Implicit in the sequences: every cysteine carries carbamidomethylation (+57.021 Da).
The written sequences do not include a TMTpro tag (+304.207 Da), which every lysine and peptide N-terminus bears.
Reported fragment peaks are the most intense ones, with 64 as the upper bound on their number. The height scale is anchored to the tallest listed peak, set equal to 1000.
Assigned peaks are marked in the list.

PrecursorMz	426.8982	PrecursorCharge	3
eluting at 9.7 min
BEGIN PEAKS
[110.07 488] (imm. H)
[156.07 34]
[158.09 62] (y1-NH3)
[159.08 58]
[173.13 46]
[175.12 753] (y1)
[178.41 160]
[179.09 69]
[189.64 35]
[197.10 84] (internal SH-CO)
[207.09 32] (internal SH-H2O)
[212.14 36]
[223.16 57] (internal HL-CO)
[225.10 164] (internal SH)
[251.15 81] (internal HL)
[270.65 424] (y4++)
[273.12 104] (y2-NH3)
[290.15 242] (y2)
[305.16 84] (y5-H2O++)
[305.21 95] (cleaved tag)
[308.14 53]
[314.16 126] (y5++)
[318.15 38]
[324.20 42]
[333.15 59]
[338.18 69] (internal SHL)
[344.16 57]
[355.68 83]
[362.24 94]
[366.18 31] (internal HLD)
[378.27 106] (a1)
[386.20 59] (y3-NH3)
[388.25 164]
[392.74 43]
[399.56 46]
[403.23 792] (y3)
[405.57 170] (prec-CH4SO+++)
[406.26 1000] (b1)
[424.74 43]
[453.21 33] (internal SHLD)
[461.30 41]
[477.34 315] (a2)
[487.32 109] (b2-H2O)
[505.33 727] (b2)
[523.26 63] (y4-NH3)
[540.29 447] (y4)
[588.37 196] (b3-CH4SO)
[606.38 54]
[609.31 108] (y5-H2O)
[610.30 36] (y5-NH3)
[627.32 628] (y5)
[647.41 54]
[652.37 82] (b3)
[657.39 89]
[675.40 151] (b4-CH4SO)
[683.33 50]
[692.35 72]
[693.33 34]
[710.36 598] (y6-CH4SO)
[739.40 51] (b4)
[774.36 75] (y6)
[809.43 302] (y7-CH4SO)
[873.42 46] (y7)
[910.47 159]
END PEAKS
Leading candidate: TVM[Oxidation]SHLDR 0.99
Calculated monoisotopic mass: 1277.6723 Da | Intensity explained: 84% | Bonds covered: 7 of 7 | Species: Homo sapiens

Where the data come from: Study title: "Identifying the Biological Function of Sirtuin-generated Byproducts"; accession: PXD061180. Species sampled: Homo sapiens. Sample conditions: strain: HCT116; material: cell lysate; extract: soluble fraction after 48-58 °C heat gradient; multiplexed treatments: water control, O-acetyl-ADP-ribose, ADP-ribose, nicotinamide, NAD, AMP (1 mM each). Enzyme: trypsin. Instrument = Orbitrap Fusion Lumos; fragmentation = HCD.